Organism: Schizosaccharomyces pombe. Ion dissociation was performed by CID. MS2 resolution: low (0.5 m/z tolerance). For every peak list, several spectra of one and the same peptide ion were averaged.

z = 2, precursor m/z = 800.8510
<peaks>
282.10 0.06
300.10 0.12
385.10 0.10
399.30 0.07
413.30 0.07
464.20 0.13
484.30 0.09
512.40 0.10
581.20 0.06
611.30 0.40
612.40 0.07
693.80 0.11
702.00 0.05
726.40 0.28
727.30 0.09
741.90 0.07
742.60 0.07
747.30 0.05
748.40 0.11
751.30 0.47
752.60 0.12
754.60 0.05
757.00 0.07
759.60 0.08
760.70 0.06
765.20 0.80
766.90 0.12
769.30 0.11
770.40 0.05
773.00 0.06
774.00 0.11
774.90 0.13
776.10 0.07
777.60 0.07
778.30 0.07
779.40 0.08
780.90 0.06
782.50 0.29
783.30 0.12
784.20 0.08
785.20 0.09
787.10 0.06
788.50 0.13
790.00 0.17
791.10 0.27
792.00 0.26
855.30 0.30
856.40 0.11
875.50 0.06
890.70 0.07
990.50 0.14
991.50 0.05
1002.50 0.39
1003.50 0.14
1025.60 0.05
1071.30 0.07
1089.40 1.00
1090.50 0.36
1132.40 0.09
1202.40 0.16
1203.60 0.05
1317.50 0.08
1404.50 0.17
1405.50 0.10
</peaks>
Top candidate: VPSDISFEDFC(+57.02)ER
Posterior probability: 0.99
Modified residues: carbamidomethylation on C11
Bonds covered: 10 of 12
Protein's organism: Schizosaccharomyces pombe
Stretches of unproven order: C11-R13
Explained peaks: 399.30 b4 | 464.20 y3 | 484.30 a5 | 512.40 b5 | 581.20 b6-H2O | 611.30 y4 | 612.40 y4 isotope | 693.80 y11-H2O(2+) | 726.40 y5 | 727.30 y5 isotope | 751.30 y12(2+) | 855.30 y6 | 856.40 y6 isotope | 875.50 b8 | 990.50 b9 | 991.50 b9 isotope | 1002.50 y7 | 1003.50 y7 isotope | 1071.30 y8-H2O | 1089.40 y8 | 1090.50 y8 isotope | 1202.40 y9 | 1203.60 y9 isotope | 1317.50 y10 | 1404.50 y11 | 1405.50 y11 isotope